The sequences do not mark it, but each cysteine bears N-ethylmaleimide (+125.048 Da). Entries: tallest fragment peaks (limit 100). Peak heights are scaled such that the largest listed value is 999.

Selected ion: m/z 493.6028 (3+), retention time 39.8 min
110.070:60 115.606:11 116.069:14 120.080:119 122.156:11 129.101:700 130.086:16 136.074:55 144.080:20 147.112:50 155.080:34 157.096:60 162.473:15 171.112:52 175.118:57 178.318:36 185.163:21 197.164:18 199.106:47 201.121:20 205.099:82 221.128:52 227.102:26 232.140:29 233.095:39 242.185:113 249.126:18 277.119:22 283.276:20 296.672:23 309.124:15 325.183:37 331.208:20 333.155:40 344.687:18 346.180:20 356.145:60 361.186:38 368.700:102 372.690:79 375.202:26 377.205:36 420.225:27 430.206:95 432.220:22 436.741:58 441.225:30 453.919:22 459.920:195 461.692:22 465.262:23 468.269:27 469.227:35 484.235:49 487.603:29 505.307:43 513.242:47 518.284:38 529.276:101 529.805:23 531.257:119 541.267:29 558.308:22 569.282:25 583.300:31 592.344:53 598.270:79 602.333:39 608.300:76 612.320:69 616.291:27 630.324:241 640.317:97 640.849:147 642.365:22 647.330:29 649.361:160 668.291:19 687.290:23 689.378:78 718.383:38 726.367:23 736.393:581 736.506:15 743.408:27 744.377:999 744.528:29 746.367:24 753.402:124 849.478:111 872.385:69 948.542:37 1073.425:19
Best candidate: TPGFQVISGSTTRK (0.99)
Calculated mass: 1477.7889 Da
Mass error: -1.6 ppm
Explained intensity: 51%
Peaks accounted for: immonium F (120.080), y1-18 (129.101), y1-17 (130.086), y1 (147.112), a2 (171.112), b2 (199.106), y5^2+ (296.672), y6^2+ (325.183), int(GFQ) (333.155), y7^2+ (368.700), int(FQV) (375.202), int(PGFQ) (430.206), int(GFQV) (432.220), y13^3+ (459.920), precursor-18^3+ (487.603), y4 (505.307), b5-18 (513.242), int(PGFQV) (529.276), y10-18^2+ (529.805), b5 (531.257), y5 (592.344), b6-18 (612.320), b6 (630.324), y12^2+ (640.849), y6 (649.361), y13^2+ (689.378), y7-18 (718.383), y7 (736.393), b7 (743.408), y8 (849.478), y9 (948.542)

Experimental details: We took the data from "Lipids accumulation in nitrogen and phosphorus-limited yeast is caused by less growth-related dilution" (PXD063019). Species listed for the study: Yarrowia lipolytica and Rhodotorula toruloides. Experimental condition: strain: IFO0880; material: cells; method: label-free data-dependent acquisition, Orbitrap Fusion Lumos. Enzyme used for proteolysis: trypsin. Peptides were fragmented with HCD.